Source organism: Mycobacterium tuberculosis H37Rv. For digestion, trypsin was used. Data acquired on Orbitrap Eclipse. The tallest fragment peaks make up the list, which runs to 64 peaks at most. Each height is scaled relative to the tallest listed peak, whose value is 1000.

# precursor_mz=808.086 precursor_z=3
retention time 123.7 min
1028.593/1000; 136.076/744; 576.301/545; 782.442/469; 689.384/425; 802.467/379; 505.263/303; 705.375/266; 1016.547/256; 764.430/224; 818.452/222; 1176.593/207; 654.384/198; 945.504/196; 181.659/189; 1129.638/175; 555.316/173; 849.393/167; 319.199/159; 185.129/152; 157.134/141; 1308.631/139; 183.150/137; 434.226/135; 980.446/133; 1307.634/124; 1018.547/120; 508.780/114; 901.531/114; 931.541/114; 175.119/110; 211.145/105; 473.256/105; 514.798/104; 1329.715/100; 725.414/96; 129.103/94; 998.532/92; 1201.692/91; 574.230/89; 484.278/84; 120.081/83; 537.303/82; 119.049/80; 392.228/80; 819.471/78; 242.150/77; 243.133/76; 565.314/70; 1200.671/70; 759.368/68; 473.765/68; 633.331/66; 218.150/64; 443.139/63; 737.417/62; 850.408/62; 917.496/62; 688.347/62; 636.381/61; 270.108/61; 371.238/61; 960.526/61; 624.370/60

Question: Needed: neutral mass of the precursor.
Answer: 2421.236 Da, which is the difference m/z − 1.00728 multiplied by 3.

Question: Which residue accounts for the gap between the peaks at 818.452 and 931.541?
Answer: Taking the difference yields 113.089, in agreement with leucine or isoleucine (L/I), residue mass 113.084.

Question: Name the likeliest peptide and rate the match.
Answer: IAAETFTDMLEATPLLQSAMLR
Confidence: 99%
Close rivals: none

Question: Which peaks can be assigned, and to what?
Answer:
F immonium 120.081
a_2+ 157.134
y_1+ 175.119
b_2+ 185.129
y_4-NH3+ 473.256
y_9++ 514.798
y_10++ 565.314
b_6+ 633.331
y_6-NH3+ 688.347
y_6+ 705.375
y_7+ 818.452
b_8+ 849.393
y_8+ 931.541
b_9+ 980.446
y_9+ 1028.593
y_10+ 1129.638
y_11+ 1200.671
y_12+ 1329.715
Probably co-isolated: TPTIAAVAGYALGGGC(cam)ELAM(ox)MC(cam)DVLIAADTAK, 4+, precursor 807.64. Ions: y_2+ 218.150, y_3+ 319.199, y_4+ 434.226, b_5+ 484.278, y_5+ 505.263, b_6+ 555.316, y_6+ 576.301, b_7+ 654.384, y_7+ 689.384, b_8+ 725.414, b_9+ 782.442, y_8+ 802.467, y_9+ 901.531, b_10+ 945.504, y_11+ 1176.593, y_12+ 1307.634